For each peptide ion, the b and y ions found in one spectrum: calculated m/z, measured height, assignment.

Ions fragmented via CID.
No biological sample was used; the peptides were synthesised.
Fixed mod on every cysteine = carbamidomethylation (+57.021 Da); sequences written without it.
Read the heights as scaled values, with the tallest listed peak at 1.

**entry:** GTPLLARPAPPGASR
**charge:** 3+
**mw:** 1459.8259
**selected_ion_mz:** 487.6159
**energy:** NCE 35
Mass	Relative intensity	annotation
159.076	0.042	b(2)
175.119	0.010	y(1)
244.135	0.014	y(5)(2+)
256.129	0.006	b(3)
262.151	0.006	y(2)
292.661	0.182	y(6)(2+)
328.180	0.002	y(7)(2+)
333.188	0.008	y(3)
355.221	0.346	b(7)(2+)
369.213	0.046	b(4)
376.706	0.154	y(8)(2+)
390.210	0.007	y(4)
403.748	0.049	b(8)(2+)
439.266	0.158	b(9)(2+)
454.757	0.129	y(9)(2+)
487.262	0.002	y(5)
536.319	0.004	b(11)(2+)
546.817	0.273	y(11)(2+)
553.334	0.042	b(6)
564.830	0.003	b(12)(2+)
584.315	0.096	y(6)
600.348	0.014	b(13)(2+)
603.359	0.064	y(12)(2+)
651.886	1.000	y(13)(2+)
655.352	0.011	y(7)
702.410	0.002	y(14)(2+)
709.436	0.051	b(7)
752.405	0.255	y(8)
806.488	0.007	b(8)
877.525	0.053	b(9)

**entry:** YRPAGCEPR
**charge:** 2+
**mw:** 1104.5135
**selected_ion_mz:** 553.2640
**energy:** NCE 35
Mass	Relative intensity	annotation
175.119	0.053	y(1)
272.172	0.448	y(2)
273.145	0.043	b(5)(2+)
320.172	0.285	b(2)
353.160	0.001	b(6)(2+)
393.682	0.099	y(7)(2+)
401.214	0.011	y(3)
417.682	0.007	b(7)(2+)
466.208	0.003	b(8)(2+)
471.732	0.020	y(8)(2+)
488.262	0.014	b(4)
545.283	0.130	b(5)
561.245	0.006	y(4)
618.266	0.053	y(5)
689.304	0.024	y(6)
705.314	0.030	b(6)
786.356	1.000	y(7)
834.356	0.713	b(7)
931.409	0.027	b(8)
942.457	0.001	y(8)

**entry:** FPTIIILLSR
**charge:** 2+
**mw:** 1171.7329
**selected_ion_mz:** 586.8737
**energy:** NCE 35
Mass	Relative intensity	annotation
175.119	0.164	y(1)
245.128	0.324	b(2)
262.151	0.211	y(2)
301.205	0.109	y(5)(2+)
346.176	0.092	b(3)
375.235	0.476	y(3)
414.289	0.094	y(7)(2+)
459.260	0.418	b(4)
464.813	0.230	y(8)(2+)
488.319	0.404	y(4)
513.340	0.943	y(9)(2+)
572.344	0.605	b(5)
601.403	0.605	y(5)
685.428	0.319	b(6)
714.487	1.000	y(6)
798.512	0.097	b(7)
827.571	0.296	y(7)
911.596	0.203	b(8)
928.619	0.580	y(8)
998.628	0.134	b(9)
1025.672	0.116	y(9)

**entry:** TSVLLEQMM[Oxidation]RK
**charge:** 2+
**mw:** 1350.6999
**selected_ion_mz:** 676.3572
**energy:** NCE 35
Mass	Relative intensity	annotation
189.087	0.005	b(2)
288.155	0.240	b(3)
303.214	0.164	y(2)
355.178	0.043	y(5)(2+)
401.239	0.271	b(4)
419.699	0.040	y(6)(2+)
450.249	0.193	y(3)
476.241	0.252	y(7)(2+)
514.324	0.127	b(5)
532.783	0.563	y(8)(2+)
581.290	0.341	y(4)
582.317	0.550	y(9)(2+)
603.305	0.069	b(10)(2+)
625.833	0.327	y(10)(2+)
643.366	0.332	b(6)
709.348	0.637	y(5)
771.425	0.090	b(7)
838.391	1.000	y(6)
902.465	0.075	b(8)
951.475	0.799	y(7)
1049.501	0.026	b(9)
1064.559	0.361	y(8)
1163.628	0.051	y(9)
1205.602	0.224	b(10)
1250.660	0.008	y(10)

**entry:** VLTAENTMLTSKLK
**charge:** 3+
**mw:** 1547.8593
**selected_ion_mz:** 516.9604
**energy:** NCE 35
Mass	Relative intensity	annotation
147.113	0.001	y(1)
194.650	0.001	y(3)(2+)
213.160	0.082	b(2)
260.197	0.004	y(2)
288.689	0.006	y(5)(2+)
314.207	0.008	b(3)
345.231	0.009	y(6)(2+)
385.245	0.005	b(4)
388.292	0.005	y(3)
410.752	0.006	y(7)(2+)
461.276	0.006	y(8)(2+)
475.324	0.004	y(4)
518.297	0.001	y(9)(2+)
576.372	0.021	y(5)
582.818	0.021	y(10)(2+)
618.337	0.053	y(11)(2+)
628.330	0.003	b(6)
645.342	0.003	b(12)(2+)
668.861	1.000	y(12)(2+)
689.456	0.015	y(6)
701.884	0.006	b(13)(2+)
725.403	0.063	y(13)(2+)
729.378	0.002	b(7)
820.496	0.002	y(7)
860.418	0.011	b(8)
921.544	0.001	y(8)

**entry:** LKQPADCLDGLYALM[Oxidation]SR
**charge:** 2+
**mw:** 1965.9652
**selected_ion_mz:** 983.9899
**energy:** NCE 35
Mass	Relative intensity	annotation
370.245	0.353	b(3)
409.186	0.076	y(3)
467.298	0.019	b(4)
521.255	0.012	y(9)(2+)
522.270	0.093	y(4)
538.335	0.033	b(5)
593.308	0.236	y(5)
606.308	0.001	b(11)(2+)
653.362	0.263	b(6)
687.840	0.008	b(12)(2+)
715.326	0.009	y(12)(2+)
723.358	0.010	b(13)(2+)
750.845	0.012	y(13)(2+)
756.371	0.287	y(6)
799.371	0.295	y(14)(2+)
813.392	0.047	b(7)
853.418	0.024	b(15)(2+)
863.400	0.315	y(15)(2+)
869.455	0.089	y(7)
896.934	0.010	b(16)(2+)
926.476	0.957	y(8)
927.448	0.509	y(16)(2+)
1041.503	0.783	y(9)
1098.525	0.035	b(10)
1154.587	0.102	y(10)
1211.609	0.113	b(11)
1314.618	0.546	y(11)
1374.672	0.091	b(12)
1429.645	0.101	y(12)
1445.709	0.052	b(13)
1500.682	0.035	y(13)
1558.793	0.074	b(14)
1597.735	1.000	y(14)
1705.829	0.018	b(15)
1725.793	0.044	y(15)
1792.861	0.008	b(16)

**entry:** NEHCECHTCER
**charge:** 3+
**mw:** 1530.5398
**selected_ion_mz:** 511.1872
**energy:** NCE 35
Mass	Relative intensity	annotation
175.119	0.037	y(1)
244.093	0.062	b(2)
304.162	0.060	y(2)
335.616	0.019	b(5)(2+)
351.653	0.093	y(5)(2+)
381.152	0.104	b(3)
415.631	0.030	b(6)(2+)
431.668	0.589	y(6)(2+)
464.192	0.288	y(3)
484.161	0.391	b(7)(2+)
534.685	0.019	b(8)(2+)
541.182	0.165	b(4)
565.240	0.460	y(4)
576.205	0.781	y(8)(2+)
614.700	0.070	b(9)(2+)
644.734	1.000	y(9)(2+)
670.225	0.224	b(5)
702.299	0.036	y(5)
709.256	0.049	y(10)(2+)
830.256	0.061	b(6)
862.329	0.016	y(6)
991.372	0.030	y(7)

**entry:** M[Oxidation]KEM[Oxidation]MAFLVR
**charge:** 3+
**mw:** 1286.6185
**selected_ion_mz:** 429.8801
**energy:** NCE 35
Mass	Relative intensity	annotation
175.119	0.045	y(1)
194.139	0.009	y(3)(2+)
203.094	0.026	b(3)(2+)
267.674	0.244	y(4)(2+)
274.187	0.129	y(2)
276.611	0.037	b(4)(2+)
303.192	0.059	y(5)(2+)
342.132	0.182	b(5)(2+)
368.712	0.108	y(6)(2+)
377.650	0.703	b(6)(2+)
387.271	0.284	y(3)
405.180	0.051	b(3)
442.230	0.024	y(7)(2+)
451.184	0.154	b(7)(2+)
506.751	0.047	y(8)(2+)
507.727	0.070	b(8)(2+)
534.340	1.000	y(4)
552.216	0.050	b(4)
570.799	0.055	y(9)(2+)
605.377	0.136	y(5)
683.256	0.070	b(5)
736.417	0.011	y(6)
754.293	0.058	b(6)
901.362	0.012	b(7)

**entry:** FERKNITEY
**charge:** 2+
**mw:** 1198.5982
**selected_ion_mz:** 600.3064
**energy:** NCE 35
Mass	Relative intensity	annotation
182.081	0.046	y(1)
277.118	0.079	b(2)
281.161	0.005	b(4)(2+)
311.124	0.054	y(2)
338.182	0.027	b(5)(2+)
384.200	0.004	y(6)(2+)
394.724	0.147	b(6)(2+)
412.171	0.100	y(3)
433.219	0.102	b(3)
445.248	0.267	b(7)(2+)
462.251	0.624	y(7)(2+)
509.769	1.000	b(8)(2+)
525.255	0.031	y(4)
526.772	0.061	y(8)(2+)
561.314	0.197	b(4)
639.298	0.024	y(5)
675.357	0.181	b(5)
767.393	0.054	y(6)
788.441	0.762	b(6)
889.489	0.333	b(7)
923.495	0.065	y(7)
1018.532	0.065	b(8)
1052.537	0.007	y(8)

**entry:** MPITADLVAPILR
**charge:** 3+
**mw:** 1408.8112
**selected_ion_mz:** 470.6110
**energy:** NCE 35
Mass	Relative intensity	annotation
175.119	0.013	y(1)
201.147	0.008	y(3)(2+)
229.101	0.021	b(2)
249.674	0.382	y(4)(2+)
285.192	0.332	y(5)(2+)
288.203	0.049	y(2)
334.726	0.070	y(6)(2+)
342.185	0.073	b(3)
391.268	0.025	y(7)(2+)
401.287	0.064	y(3)
443.232	0.055	b(4)
448.782	0.036	y(8)(2+)
484.300	0.005	y(9)(2+)
498.340	1.000	y(4)
514.269	0.020	b(5)
569.377	0.461	y(5)
591.366	0.008	y(11)(2+)
629.296	0.054	b(6)
639.893	0.020	y(12)(2+)
668.445	0.072	y(6)
742.380	0.161	b(7)
781.529	0.044	y(7)
841.449	0.188	b(8)
912.486	0.104	b(9)

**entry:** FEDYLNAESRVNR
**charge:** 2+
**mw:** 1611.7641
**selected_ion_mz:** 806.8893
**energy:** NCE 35
Mass	Relative intensity	annotation
277.118	0.040	b(2)
289.162	0.016	y(2)
388.230	0.032	y(3)
392.145	0.082	b(3)
416.225	0.087	y(7)(2+)
473.247	0.025	y(8)(2+)
544.331	0.015	y(4)
555.209	0.027	b(4)
611.320	1.000	y(10)(2+)
613.278	0.019	b(10)(2+)
631.363	0.130	y(5)
668.834	0.217	y(11)(2+)
733.355	0.007	y(12)(2+)
760.406	0.029	y(6)
782.336	0.031	b(6)
831.443	0.073	y(7)
853.373	0.009	b(7)
945.486	0.014	y(8)
982.415	0.011	b(8)
1058.570	0.011	y(9)
1069.447	0.003	b(9)
1221.633	0.002	y(10)
1225.548	0.015	b(10)
1324.617	0.024	b(11)
1336.660	0.008	y(11)
1438.660	0.064	b(12)
1465.703	0.018	y(12)

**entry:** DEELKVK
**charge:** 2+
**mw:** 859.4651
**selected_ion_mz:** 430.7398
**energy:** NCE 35
Mass	Relative intensity	annotation
147.113	0.134	y(1)
244.184	0.050	y(4)(2+)
245.077	0.690	b(2)
246.181	0.232	y(2)
308.153	0.066	b(5)(2+)
308.705	0.100	y(5)(2+)
373.226	0.386	y(6)(2+)
374.119	0.792	b(3)
374.276	0.792	y(3)
487.203	0.588	b(4)
487.360	0.588	y(4)
615.298	0.104	b(5)
616.403	1.000	y(5)
714.367	0.275	b(6)
745.445	0.007	y(6)

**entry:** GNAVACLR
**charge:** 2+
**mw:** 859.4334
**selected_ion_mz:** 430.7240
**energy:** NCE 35
Mass	Relative intensity	annotation
172.072	0.140	b(2)
175.119	0.030	y(1)
243.109	0.222	b(3)
260.139	0.001	y(4)(2+)
288.203	0.027	y(2)
309.673	0.005	y(5)(2+)
342.177	0.313	b(4)
345.192	0.051	y(6)(2+)
402.213	0.015	y(7)(2+)
413.214	0.561	b(5)
448.234	0.183	y(3)
519.271	1.000	y(4)
573.245	0.015	b(6)
618.339	0.394	y(5)
686.329	0.021	b(7)
689.376	0.177	y(6)
803.419	0.001	y(7)

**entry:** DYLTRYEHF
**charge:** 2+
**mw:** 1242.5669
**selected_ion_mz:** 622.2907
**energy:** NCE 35
Mass	Relative intensity	annotation
279.098	0.116	b(2)
298.129	0.005	y(4)(2+)
303.145	0.165	y(2)
325.169	0.002	b(5)(2+)
376.180	0.003	y(5)(2+)
392.182	0.043	b(3)
406.701	0.003	b(6)(2+)
426.704	0.021	y(6)(2+)
432.188	0.029	y(3)
471.222	0.004	b(7)(2+)
483.246	0.186	y(7)(2+)
493.229	0.022	b(4)
539.751	1.000	b(8)(2+)
564.777	0.620	y(8)(2+)
595.251	0.061	y(4)
649.330	0.081	b(5)
751.352	0.051	y(5)
812.394	0.066	b(6)
852.400	0.211	y(6)
941.436	0.516	b(7)
965.484	0.112	y(7)
1078.495	0.055	b(8)
1128.547	0.001	y(8)